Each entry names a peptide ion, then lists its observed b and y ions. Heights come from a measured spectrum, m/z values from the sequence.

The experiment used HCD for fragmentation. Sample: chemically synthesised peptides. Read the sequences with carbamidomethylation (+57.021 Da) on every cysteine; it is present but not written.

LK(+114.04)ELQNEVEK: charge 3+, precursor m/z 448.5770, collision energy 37
    147.113/0.700 <y1>
    178.618/0.020 <b2++>
    243.140/0.140 <b3++>
    276.155/0.770 <y2>
    299.682/0.030 <b4++>
    356.229/0.340 <b2>
    363.711/0.010 <b5++>
    375.224/0.640 <y3>
    485.272/1.000 <b3>
    504.266/0.270 <y4>
    598.356/0.270 <b4>
    618.309/0.450 <y5>
    726.414/0.060 <b5>
    746.368/0.060 <y6>
    840.457/0.010 <b6>
    859.452/0.040 <y7>
    988.495/0.030 <y8>

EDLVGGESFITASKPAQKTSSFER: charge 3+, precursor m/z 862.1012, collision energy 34
    175.119/0.120 <y1>
    245.077/1.000 <b2>
    304.162/0.020 <y2>
    313.151/0.020 <y5++>
    358.161/0.490 <b3>
    451.230/0.020 <y3>
    457.229/0.030 <b4>
    514.251/0.020 <b5>
    527.270/0.010 <y9++>
    538.262/0.030 <y4>
    571.272/0.010 <b6>
    575.796/0.130 <y10++>
    625.294/0.070 <y5>
    639.844/0.070 <y11++>
    683.360/0.060 <y12++>
    718.878/0.060 <y13++>
    726.342/0.140 <y6>
    769.402/0.170 <y14++>
    825.944/0.090 <y15++>
    854.437/0.090 <y7>
    899.478/0.060 <y16++>
    942.994/0.090 <y17++>
    982.495/0.060 <y8>
    1007.516/0.020 <y18++>
    1036.026/0.060 <y19++>
    1053.532/0.050 <y9>
    1064.537/0.330 <y20++>
    1114.071/0.070 <y21++>
    1150.585/1.000 <y10>
    1278.680/0.110 <y11>
    1365.712/0.230 <y12>
    1436.749/0.130 <y13>
    1537.797/0.210 <y14>
    1650.881/0.040 <y15>

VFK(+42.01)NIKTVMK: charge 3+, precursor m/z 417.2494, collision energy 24
    147.113/0.070 <y1>
    247.144/0.040 <b2>
    278.153/0.040 <y2>
    417.250/0.330 <b3>
    437.263/0.010 <b7++>
    478.269/0.040 <y4>
    502.302/0.570 <y8++>
    531.293/0.010 <b4>
    575.836/1.000 <y9++>
    606.364/0.030 <y5>
    719.448/0.020 <y6>
    833.491/0.070 <y7>
    873.519/0.040 <b7>

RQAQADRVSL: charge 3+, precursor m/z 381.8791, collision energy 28
    132.102/0.230 <y1>
    178.606/0.030 <b3++>
    219.134/0.120 <y2>
    242.635/0.030 <b4++>
    285.167/0.590 <b2>
    318.202/0.010 <y3>
    356.204/0.580 <b3>
    413.718/0.300 <b7++>
    463.252/0.060 <b8++>
    474.303/0.160 <y4>
    484.263/0.420 <b4>
    506.768/0.260 <b9++>
    555.300/0.020 <b5>
    589.330/0.520 <y5>
    660.367/1.000 <y6>
    670.327/0.060 <b6>
    788.426/0.050 <y7>